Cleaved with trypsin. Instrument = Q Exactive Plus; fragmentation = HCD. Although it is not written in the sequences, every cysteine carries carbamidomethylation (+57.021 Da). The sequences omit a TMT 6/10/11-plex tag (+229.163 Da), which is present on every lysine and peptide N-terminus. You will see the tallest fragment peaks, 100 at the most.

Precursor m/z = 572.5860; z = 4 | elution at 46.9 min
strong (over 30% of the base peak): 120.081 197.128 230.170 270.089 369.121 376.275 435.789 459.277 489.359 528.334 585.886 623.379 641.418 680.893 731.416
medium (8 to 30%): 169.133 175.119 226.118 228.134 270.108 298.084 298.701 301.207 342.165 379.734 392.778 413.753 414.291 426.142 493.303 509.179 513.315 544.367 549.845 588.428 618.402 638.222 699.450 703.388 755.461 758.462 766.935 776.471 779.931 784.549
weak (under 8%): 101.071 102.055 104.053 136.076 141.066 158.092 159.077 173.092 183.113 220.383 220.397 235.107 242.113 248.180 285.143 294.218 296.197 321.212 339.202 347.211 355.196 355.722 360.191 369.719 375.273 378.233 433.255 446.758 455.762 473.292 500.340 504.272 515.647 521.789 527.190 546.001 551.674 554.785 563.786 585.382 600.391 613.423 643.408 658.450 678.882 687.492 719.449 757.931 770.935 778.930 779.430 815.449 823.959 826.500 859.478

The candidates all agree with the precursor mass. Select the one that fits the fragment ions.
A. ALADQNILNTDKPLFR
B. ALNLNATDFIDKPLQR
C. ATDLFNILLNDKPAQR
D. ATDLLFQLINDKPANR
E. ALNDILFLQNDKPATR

B; ALNLNATDFIDKPLQR. The b and y ion matches total 3 for A, 16 for B, 2 for C, 2 for D and 5 for E.

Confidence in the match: very high, 99%
Ion assignments:
101.071: immonium Q
120.081: immonium F
158.092: y1-17
175.119: y1
230.170: cleaved tag
301.207: b1
339.202: int. PLQ
414.291: b2
435.789: y5^2+
493.303: y6^2+
500.340: a3
513.315: y4
528.334: b3
549.845: y7^2+
613.423: a4
623.379: y8^2+
641.418: b4
680.893: y9^2+
731.416: y10^2+
755.461: b5
757.931: y11-18^2+
766.935: y11^2+
815.449: y12-17^2+
823.959: y12^2+
826.500: b6